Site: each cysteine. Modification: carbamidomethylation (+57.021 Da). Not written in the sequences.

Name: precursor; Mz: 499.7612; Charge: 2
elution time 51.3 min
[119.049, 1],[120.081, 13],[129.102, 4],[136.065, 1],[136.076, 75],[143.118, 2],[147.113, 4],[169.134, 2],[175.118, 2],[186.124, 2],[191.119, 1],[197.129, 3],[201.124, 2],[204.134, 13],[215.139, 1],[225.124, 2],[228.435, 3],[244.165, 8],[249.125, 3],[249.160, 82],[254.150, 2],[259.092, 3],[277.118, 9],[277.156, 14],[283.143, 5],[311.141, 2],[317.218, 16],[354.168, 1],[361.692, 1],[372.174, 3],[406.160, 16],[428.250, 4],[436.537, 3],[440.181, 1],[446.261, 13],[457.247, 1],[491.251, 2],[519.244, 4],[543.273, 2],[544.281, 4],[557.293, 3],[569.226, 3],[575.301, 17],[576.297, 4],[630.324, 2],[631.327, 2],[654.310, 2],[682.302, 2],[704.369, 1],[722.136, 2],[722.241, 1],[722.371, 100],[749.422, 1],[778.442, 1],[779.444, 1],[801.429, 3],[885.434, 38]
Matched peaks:
147.113  y1 +K
204.134  y2 +G
317.218  y3 +L
446.261  y4 +E
575.301  y5 +E
722.371  y6 +F
361.692  y6^2
885.434  y7 +Y
277.156  b2 +LY
682.302  b5 +FEE
129.102  y1-18
186.124  y2-18
428.250  y4-18
557.293  y5-18
249.160  a2
654.310  a5
491.251  parent-17^2
249.125  int(FE-28)
259.092  int(EE)
277.118  int(FE)
283.143  int(YF-28)
311.141  int(YF)
354.168  int(EEL-18)
372.174  int(EEL)
406.160  int(FEE)
440.181  int(YFE)
519.244  int(FEEL)
569.226  int(YFEE)
120.081  Imm-F
136.076  Imm-Y
Interpretation: LYFEELGK - confident
Mods: none
Monoisotopic mass: 997.5120 Da
Precursor error: -4.2 ppm
Share of listed intensity explained: 89%
Bond coverage: 7 of 7
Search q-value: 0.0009
From protein: Polypeptide N-acetylgalactosaminyltransferase (Galnt2, D3ZFD2)
Location: 393-400
Protein's organism: Rattus norvegicus
Neutral mass: 997.508 Da
Order not fixed by the main ion series: none

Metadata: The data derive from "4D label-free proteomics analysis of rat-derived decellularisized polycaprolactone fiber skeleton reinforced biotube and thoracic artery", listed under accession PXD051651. The sample is from Rattus norvegicus. Sample conditions: material: decellularized polycaprolactone fiber reinforced biotube. Enzyme: trypsin. Instrument = Orbitrap Fusion; fragmentation = HCD.